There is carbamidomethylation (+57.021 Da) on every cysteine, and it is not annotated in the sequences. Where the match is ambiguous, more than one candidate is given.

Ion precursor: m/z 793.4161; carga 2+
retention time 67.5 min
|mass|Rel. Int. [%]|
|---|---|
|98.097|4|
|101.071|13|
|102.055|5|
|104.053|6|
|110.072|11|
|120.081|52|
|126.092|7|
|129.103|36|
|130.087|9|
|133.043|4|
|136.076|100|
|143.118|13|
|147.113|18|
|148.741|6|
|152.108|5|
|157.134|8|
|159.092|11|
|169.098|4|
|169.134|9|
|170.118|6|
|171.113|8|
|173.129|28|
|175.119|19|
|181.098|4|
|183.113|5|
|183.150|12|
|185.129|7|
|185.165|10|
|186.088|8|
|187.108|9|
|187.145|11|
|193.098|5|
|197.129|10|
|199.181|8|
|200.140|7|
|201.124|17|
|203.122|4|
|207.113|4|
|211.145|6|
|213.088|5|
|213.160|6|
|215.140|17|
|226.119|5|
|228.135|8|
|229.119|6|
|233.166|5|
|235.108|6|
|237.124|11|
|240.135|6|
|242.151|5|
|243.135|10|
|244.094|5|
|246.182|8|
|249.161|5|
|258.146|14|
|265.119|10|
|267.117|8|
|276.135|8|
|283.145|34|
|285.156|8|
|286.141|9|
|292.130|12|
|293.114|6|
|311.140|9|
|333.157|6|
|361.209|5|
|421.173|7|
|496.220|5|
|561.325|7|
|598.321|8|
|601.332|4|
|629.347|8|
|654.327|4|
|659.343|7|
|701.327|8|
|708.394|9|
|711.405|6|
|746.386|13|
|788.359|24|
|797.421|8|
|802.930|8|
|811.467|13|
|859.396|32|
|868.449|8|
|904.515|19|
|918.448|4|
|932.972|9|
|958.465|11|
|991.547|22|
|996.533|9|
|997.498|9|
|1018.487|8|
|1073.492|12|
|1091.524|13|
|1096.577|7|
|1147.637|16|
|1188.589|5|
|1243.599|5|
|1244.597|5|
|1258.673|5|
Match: YFQGVSPVFSIDVK (near certain)
Modified residues: none
Calculated mass: 1584.8188 Da
Precursor mass error: -0.7 ppm
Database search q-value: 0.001
Fragment assignments:
147.113,y1
246.182,y2
361.209,y3
561.325,y5
708.394,y6
904.515,y8
991.547,y9
1147.637,y11
311.140,b2
496.220,b4
129.103,y1-H2O
130.087,y1-NH3
1258.673,y12-NH3
629.347,y12-H2O 2+
283.145,a2
285.156,int. QGV
333.157,int. FQG
659.343,int. PVFSID
101.071,Imm-Q
120.081,Imm-F
136.076,Imm-Y

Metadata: Experimental condition: organism: mouse cecal microbiota; treatment: 100% U-13C glucose labelling; medium: deoxygenated M9 medium with 0.3 g/L sodium thioglycolate; setting: anaerobic incubation. Digest: trypsin. Instrument and fragmentation method: Orbitrap Fusion Lumos, HCD.